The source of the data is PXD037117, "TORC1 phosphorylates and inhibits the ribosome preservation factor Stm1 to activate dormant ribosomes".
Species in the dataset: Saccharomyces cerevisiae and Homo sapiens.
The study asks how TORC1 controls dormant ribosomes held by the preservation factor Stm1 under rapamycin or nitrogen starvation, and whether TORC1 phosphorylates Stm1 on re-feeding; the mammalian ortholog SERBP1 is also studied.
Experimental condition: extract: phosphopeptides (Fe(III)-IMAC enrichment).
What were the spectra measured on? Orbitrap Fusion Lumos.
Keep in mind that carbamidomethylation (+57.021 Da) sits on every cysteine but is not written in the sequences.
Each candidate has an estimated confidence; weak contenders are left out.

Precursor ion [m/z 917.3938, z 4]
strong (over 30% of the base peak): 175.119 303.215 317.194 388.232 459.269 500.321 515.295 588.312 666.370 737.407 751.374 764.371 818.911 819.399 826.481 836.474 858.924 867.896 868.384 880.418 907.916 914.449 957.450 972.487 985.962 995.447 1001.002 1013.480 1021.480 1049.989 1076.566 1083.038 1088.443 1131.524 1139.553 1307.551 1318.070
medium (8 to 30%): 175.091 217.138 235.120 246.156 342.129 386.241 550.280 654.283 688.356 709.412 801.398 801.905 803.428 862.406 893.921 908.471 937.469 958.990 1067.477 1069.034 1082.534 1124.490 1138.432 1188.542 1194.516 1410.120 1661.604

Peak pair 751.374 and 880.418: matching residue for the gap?
Taking the difference yields 129.044, in agreement with glutamate (E), residue mass 129.043.

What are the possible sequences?
RQAPGVGAVGGGS[Phospho]PEREEVGAGYNS[Phospho]EDEYEAAAAR, 99%

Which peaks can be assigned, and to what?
{"b8": 737.41, "y7": 751.37, "y5": 459.27, "y6": 588.31, "y9": 995.45, "y1": 175.12, "b22-H3PO4²⁺": 1001.00, "y4": 388.23, "b21²⁺": 1021.48, "b19²⁺": 957.45, "b22²⁺": 1049.99, "y12-H3PO4": 1307.55, "b18²⁺": 907.92, "y3": 317.19, "b23-H3PO4²⁺ iso1": 1083.04, "b13-H3PO4": 1076.57, "y8": 880.42, "b18-H3PO4²⁺": 858.92, "b21-H3PO4²⁺": 972.49, "b7": 666.37, "b9": 836.47, "b24-H3PO4²⁺": 1139.55, "b23²⁺": 1131.52, "b20²⁺": 985.96, "b24²⁺": 1188.54, "y12-H3PO4²⁺": 654.28, "b23-H3PO4²⁺": 1082.53, "y10": 1124.49, "y8-H2O": 862.41, "a8": 709.41, "y2": 246.16}

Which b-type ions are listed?
b7, b8, b9, b18, b19, b20, b21, b22, b23 and b24.

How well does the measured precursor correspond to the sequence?
From the calculated m/z, 917.3928, an error of +1.1 ppm follows.